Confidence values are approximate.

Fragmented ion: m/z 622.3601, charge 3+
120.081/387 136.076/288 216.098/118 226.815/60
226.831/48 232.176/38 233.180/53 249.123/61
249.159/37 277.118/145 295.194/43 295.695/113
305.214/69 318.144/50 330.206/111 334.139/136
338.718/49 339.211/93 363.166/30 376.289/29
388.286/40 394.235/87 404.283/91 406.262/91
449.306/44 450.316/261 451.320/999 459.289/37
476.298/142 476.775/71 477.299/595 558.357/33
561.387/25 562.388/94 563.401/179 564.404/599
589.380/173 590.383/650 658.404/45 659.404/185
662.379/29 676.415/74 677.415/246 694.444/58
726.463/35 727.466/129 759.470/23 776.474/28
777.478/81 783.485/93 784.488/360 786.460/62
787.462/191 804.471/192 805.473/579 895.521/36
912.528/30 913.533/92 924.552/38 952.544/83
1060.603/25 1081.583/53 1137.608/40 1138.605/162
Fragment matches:
451.320,y1
564.404,y2
727.466,y3
784.488,y4
913.533,y5
1060.603,y6
406.262,b1
477.299,b2
590.383,b3
677.415,b4
805.473,b5
952.544,b6
1081.583,b7
1138.605,b8
895.521,y5-H2O
459.289,b2-H2O
659.404,b4-H2O
787.462,b5-H2O
449.306,a2
562.388,a3
777.478,a5
924.552,a6
216.098,int(SQ)
249.123,int(FE-CO)
277.118,int(FE)
334.139,int(FEG)
363.166,int(SQF)
120.081,immonium F
136.076,immonium Y
305.214,tag ion
Best candidate: (tmtpro)-TAISQFEGYIK(tmtpro) - 99%
Modified residues: a TMTpro tag on the N-terminus and a TMTpro tag on K11
Formula: C74[13C]14H139N15[15N]4O24
Error: -0.4 ppm
Matched intensity: 72%
Bonds covered: 10 of 10
Residues the ladder does not order: none

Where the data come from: Proteins were subjected to digestion with trypsin. Spectrometer: Orbitrap Fusion Lumos.